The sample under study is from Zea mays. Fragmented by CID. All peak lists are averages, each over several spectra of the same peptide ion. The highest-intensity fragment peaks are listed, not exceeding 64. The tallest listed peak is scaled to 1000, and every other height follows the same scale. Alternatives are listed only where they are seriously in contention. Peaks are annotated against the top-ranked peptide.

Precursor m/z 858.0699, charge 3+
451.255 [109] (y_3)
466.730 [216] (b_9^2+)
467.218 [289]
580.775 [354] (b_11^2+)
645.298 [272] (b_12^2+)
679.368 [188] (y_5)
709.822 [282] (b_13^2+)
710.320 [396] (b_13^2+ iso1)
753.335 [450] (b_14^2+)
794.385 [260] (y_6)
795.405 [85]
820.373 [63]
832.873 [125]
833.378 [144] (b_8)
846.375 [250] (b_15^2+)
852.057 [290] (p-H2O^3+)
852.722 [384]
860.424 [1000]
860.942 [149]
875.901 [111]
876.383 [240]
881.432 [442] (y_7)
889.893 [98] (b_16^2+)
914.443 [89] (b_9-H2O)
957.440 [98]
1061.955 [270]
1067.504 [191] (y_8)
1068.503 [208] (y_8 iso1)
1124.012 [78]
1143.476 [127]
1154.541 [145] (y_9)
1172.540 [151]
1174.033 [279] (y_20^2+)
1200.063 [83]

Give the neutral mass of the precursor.
Using (m/z − 1.00728) × 3, the mass is 2571.188 Da.

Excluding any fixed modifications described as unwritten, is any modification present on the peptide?
No, there is none to report.

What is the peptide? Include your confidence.
PQLQGDGHVLDEESWSDVEYLR (prob. 0.99)